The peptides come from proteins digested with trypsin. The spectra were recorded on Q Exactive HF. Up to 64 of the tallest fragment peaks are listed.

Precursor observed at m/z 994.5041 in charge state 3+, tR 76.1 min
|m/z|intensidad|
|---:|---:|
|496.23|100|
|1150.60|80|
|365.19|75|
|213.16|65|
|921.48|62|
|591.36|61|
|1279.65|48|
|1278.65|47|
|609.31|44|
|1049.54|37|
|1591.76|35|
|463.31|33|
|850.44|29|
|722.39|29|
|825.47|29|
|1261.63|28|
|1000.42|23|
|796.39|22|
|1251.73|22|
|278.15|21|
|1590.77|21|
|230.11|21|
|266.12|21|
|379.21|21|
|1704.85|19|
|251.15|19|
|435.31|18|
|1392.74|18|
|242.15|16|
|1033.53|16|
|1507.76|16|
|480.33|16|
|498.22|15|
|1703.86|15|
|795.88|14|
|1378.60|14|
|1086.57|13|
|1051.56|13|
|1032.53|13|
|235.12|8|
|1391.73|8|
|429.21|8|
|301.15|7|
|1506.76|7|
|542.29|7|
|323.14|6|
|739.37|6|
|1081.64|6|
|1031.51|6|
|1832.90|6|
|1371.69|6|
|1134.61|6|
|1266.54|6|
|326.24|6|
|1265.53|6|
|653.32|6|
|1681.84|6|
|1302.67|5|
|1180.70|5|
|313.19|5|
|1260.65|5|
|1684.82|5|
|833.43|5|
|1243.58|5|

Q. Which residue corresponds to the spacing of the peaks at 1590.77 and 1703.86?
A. The gap equals 113.09 and corresponds to leucine or isoleucine (L/I), which has a residue mass of 113.08.

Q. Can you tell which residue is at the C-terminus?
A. The residue is lysine (K).

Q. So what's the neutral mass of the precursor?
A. First m/z − 1.00728, then × 3: 2980.490 Da.

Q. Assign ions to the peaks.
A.
496.23: y(4)
1150.60: y(10)
365.19: y(3)
213.16: b(2)
921.48: y(8)
591.36: b(5)
1279.65: y(11) isotope
1278.65: y(11)
609.31: y(5)
1049.54: y(9)
1591.76: b(16) isotope
463.31: b(4)
850.44: y(7)
722.39: y(6)
825.47: b(7)
1261.63: y(11)-NH3
796.39: b(16) 2+ isotope
278.15: y(2)
1590.77: b(16)
230.11: QT internal
266.12: HQ internal
379.21: LHQ internal
251.15: LH internal
435.31: a(4)
242.15: IQ internal
1033.53: y(9)-NH3 isotope
1703.86: b(17)
795.88: b(16) 2+
1086.57: b(10)
1032.53: y(9)-NH3
235.12: PH internal
1391.73: y(12)
429.21: QTQA internal
301.15: TQA internal
1506.76: y(13)
1371.69: b(14)-NH3
326.24: b(3)
313.19: AQL internal
1260.65: y(11)-H2O
833.43: y(7)-NH3

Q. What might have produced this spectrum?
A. VLLHQPHGGFGGTSSDIQTQAQLIMSMK
Conf.: confident, 99%

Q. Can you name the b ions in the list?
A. b2, b3, b4, b5, b7, b10, b16 and b17.

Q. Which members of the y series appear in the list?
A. y2, y3, y4, y5, y6, y7, y8, y9, y10, y11, y12 and y13.